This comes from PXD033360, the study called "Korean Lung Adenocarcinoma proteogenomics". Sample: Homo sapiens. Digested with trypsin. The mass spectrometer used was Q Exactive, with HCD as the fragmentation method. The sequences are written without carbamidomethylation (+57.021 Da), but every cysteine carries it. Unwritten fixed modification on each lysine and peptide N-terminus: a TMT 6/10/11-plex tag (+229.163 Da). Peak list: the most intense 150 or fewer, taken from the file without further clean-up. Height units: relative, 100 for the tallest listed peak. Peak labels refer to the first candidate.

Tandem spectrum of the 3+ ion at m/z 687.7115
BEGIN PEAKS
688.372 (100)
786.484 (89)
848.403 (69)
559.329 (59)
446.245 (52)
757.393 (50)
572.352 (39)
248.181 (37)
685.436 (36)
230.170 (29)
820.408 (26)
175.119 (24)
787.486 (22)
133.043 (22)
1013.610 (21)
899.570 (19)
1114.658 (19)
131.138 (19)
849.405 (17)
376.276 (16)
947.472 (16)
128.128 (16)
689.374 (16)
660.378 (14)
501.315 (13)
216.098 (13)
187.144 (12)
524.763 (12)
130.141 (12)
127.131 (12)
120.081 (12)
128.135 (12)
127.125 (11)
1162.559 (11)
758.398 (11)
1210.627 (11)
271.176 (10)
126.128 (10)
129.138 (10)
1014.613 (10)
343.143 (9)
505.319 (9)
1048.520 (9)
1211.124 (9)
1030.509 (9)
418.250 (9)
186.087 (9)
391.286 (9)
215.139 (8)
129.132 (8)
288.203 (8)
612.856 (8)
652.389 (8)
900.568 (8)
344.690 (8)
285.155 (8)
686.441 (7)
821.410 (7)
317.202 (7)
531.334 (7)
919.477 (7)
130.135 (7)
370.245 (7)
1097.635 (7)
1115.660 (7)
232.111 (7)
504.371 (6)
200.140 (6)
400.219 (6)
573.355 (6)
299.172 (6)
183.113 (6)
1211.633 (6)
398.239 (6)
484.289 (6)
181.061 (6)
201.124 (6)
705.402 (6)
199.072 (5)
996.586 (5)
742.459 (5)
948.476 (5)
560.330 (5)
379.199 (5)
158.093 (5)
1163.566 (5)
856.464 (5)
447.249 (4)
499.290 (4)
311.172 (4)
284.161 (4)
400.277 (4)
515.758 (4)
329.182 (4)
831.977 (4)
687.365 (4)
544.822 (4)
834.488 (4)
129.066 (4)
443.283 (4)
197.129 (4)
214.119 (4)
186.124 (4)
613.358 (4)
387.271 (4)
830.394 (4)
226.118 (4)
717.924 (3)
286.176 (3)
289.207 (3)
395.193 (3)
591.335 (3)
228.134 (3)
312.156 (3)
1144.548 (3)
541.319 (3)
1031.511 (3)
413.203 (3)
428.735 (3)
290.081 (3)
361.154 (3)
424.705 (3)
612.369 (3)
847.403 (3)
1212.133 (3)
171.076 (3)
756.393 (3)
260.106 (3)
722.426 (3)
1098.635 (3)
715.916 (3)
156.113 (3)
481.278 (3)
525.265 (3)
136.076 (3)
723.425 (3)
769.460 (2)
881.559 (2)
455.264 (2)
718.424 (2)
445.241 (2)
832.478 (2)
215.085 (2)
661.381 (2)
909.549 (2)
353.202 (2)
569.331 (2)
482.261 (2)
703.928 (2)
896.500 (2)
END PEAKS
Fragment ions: reporter 126.128; reporter 127.125; reporter 127.131; reporter 128.128; reporter 128.135; reporter 129.132; reporter 129.138; reporter 130.135; reporter 130.141; reporter 131.138; imm(C(cam)) 133.043; y1-NH3 158.093; y1 175.119; int(VT-H2O) 183.113; int(AN) 186.087; int(NV-CO) 186.124; int(IT-CO) 187.144; int(IT-H2O) 197.129; int(NI-CO) 200.140; int(VT) 201.124; int(NV) 214.119; int(IT) 215.139; int(TN) 216.098; int(NI) 228.134; intact tag 230.170; int(CV-CO) 232.111; int(CV) 260.106; y2-NH3 271.176; int(ANV) 285.155; int(TLA) 286.176; y2 288.203; y2+i 289.207; int(EC) 290.081; int(LAN) 299.172; int(TNI-H2O) 311.172; b1 317.202; int(TNI) 329.182; int(CVT-H2O) 343.143; int(CVT) 361.154; y3-NH3 370.245; y3 387.271; int(LANV) 398.239; int(TLAN) 400.219; a2 418.250; b2 446.245; b2+i 447.249; y4-NH3 484.289; y4 501.315; a3 531.334; b3-H2O 541.319; b3 559.329; b3+i 560.330; y5 572.352; y5+i 573.355; y6 685.436; y6+i 686.441; y7-NH3 769.460; y7 786.484; y7+i 787.486; a5 820.408; a5+i 821.410; b5-H2O 830.394; b5 848.403; b5+i 849.405; y8-H2O 881.559; y8 899.570; y8+i 900.568; a6 919.477; b6 947.472; b6+i 948.476; y9-NH3 996.586; y9 1013.610; y9+i 1014.613; b7-H2O 1030.509; b7-H2O+i 1031.511; b7 1048.520; y10-NH3 1097.635; y10-NH3+i 1098.635; y10 1114.658; y10+i 1115.660; b8-H2O 1144.548; b8 1162.559; b8+i 1163.566
Best match: SELECVTNITLANVIR (confidence 99%)
Mods: only the fixed ones; Elemental formula: C85[13C]4H154N23[15N]O29S; Precursor mass error: -0.6 ppm; Protein: Actin-binding protein WASF2 (WASF2, Q9Y6W5); Residues: 23-38; Organism: Homo sapiens; Precursor neutral mass: 2060.113 Da